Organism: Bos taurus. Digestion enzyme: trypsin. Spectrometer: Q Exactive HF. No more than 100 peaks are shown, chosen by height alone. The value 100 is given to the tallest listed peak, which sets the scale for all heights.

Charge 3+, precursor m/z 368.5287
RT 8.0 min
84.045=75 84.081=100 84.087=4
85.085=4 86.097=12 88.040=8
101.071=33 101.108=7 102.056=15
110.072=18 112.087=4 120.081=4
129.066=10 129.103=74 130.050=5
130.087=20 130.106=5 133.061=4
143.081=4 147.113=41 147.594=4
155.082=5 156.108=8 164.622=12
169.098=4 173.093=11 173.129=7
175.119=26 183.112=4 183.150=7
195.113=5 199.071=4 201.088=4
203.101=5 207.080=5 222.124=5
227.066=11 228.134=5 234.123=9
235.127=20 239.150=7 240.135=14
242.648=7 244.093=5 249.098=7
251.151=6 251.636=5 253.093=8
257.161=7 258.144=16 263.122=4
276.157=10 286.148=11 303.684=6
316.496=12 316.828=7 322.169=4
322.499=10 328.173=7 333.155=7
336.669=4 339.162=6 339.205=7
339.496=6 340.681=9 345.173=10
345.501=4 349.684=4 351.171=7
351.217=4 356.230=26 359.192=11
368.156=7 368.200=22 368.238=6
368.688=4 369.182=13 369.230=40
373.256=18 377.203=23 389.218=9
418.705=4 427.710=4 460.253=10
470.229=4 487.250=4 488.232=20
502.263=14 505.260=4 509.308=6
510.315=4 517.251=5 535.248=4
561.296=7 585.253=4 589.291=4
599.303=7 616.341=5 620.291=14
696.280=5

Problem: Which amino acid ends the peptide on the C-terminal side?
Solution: The residue is lysine (K).

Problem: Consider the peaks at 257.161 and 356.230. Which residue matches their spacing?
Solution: Between the peaks lies a gap of 99.069, matching valine (V), for which the residue mass is 99.068.

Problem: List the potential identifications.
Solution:
1) KQVQDQTEK	0.99

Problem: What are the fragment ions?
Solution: 147.113 [y1 +K], 276.157 [y2 +E], 377.203 [y3 +T], 505.260 [y4 +Q], 620.291 [y5 +D], 257.161 [b2 +KQ], 356.230 [b3 +V], 242.648 [b4++ +Q], 129.103 [y1-H2O], 130.087 [y1-NH3], 258.144 [y2-H2O], 359.192 [y3-H2O], 487.250 [y4-H2O], 488.232 [y4-NH3], 239.150 [b2-H2O], 240.135 [b2-NH3], 120.081 [b2-H2O++], 339.205 [b3-NH3], 470.229 [b8-H2O++], 101.108 [a1], 84.045 [immonium E-H2O], 84.081 [immonium K-NH3], 88.040 [immonium D], 101.071 [immonium Q], 102.056 [immonium E], 85.085 [immonium K-NH3 isotope], 130.106 [y1-H2O isotope]

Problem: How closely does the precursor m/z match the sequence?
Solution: The error is +2.2 ppm, given a calculated m/z of 368.5279.

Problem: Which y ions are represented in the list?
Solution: y1, y2, y3, y4 and y5.

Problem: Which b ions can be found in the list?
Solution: b2, b3 and b4.

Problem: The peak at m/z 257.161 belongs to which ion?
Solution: The m/z 257.161 peak is b2, meaning the first 2 residues (KQ), charge 1+.